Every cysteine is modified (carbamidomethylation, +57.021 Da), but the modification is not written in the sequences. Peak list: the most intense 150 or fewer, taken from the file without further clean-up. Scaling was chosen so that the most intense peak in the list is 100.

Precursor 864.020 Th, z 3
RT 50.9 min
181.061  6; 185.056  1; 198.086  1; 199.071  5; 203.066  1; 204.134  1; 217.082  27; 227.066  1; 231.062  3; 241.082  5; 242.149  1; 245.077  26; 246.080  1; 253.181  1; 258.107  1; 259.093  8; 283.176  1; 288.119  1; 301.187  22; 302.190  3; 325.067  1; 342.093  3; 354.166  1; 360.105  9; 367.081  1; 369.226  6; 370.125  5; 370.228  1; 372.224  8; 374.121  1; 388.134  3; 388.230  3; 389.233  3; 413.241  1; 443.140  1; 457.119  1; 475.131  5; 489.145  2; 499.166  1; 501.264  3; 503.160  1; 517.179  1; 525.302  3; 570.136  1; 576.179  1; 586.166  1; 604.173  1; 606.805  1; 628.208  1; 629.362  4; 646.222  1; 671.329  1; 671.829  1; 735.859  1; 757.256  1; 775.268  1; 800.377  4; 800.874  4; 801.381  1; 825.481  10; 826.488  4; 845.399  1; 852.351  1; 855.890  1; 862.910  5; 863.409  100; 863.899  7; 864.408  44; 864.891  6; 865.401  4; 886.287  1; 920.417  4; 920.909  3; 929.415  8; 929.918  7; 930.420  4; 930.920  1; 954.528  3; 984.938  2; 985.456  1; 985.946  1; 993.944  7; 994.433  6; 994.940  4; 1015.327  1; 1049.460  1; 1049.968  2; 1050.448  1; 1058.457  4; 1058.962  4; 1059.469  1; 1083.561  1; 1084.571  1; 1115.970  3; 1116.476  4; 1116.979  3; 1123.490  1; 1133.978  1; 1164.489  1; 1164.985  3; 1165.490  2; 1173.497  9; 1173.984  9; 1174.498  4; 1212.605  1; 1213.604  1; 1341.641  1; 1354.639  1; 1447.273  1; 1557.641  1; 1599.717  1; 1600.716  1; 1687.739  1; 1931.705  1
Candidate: DEDDEEEEEEEEEEPVKEAPGK
ID confidence: very high
Next best: none close
PTMs: none
Formula: C104H156N24O53
Matched intensity: 52%
Measured neutral mass: 2589.038 Da
Order not fixed by the main ion series: D1-E2, P15-V16, G21-K22
Interpreted peaks: 203.066 [internal DD-CO], 204.134 [y2], 217.082 [a2], 227.066 [b2-H2O], 231.062 [internal DD], 241.082 [internal EE-H2O], 245.077 [b2], 246.080 [b2 isotope], 259.093 [internal EE], 283.176 [y3-H2O], 301.187 [y3], 302.190 [y3 isotope], 342.093 [b3-H2O], 360.105 [b3], 370.125 [internal EEE-H2O], 372.224 [y4], 374.121 [internal DEE], 388.134 [internal EEE], 413.241 [y8 2+], 457.119 [b4-H2O], 475.131 [b4], 489.145 [internal EDDE], 501.264 [y5], 503.160 [internal DEEE], 517.179 [internal EEEE], 525.302 [internal PVKEA], 576.179 [a5], 586.166 [b5-H2O], 604.173 [b5], 606.805 [y11 2+], 629.362 [y6], 671.329 [y12 2+], 671.829 [y12 2+ isotope], 735.859 [y13 2+], 800.377 [y14 2+], 800.874 [y14 2+ isotope], 801.381 [y14 2+ 2nd isotope], 825.481 [y8], 826.488 [y8 isotope], 855.890 [y15-H2O 2+], 920.417 [y16-H2O 2+], 929.415 [y16 2+], 929.918 [y16 2+ isotope], 930.420 [y16 2+ 2nd isotope], 930.920 [y16 2+ 3rd isotope], 954.528 [y9], 984.938 [y17-H2O 2+], 993.944 [y17 2+], 1049.460 [y18-H2O 2+], 1049.968 [y18-H2O 2+ isotope], 1058.457 [y18 2+], 1058.962 [y18 2+ isotope], 1059.469 [y18 2+ 2nd isotope], 1083.561 [y10], 1115.970 [y19 2+], 1116.476 [y19 2+ isotope], 1116.979 [y19 2+ 2nd isotope], 1164.489 [y20-H2O 2+], 1164.985 [y20-NH3 2+], 1165.490 [y20-NH3 2+ isotope], 1173.497 [y20 2+], 1212.605 [y11], 1213.604 [y11 isotope], 1341.641 [y12], 1599.717 [y14], 1600.716 [y14 isotope]

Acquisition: The analysed material came from Homo sapiens. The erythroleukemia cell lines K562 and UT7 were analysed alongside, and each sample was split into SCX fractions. Sample conditions: strain: UT-7; material: cultured cells; fraction: SCX fraction 1; method: Q Exactive, label-free. How were the ions fragmented? By HCD.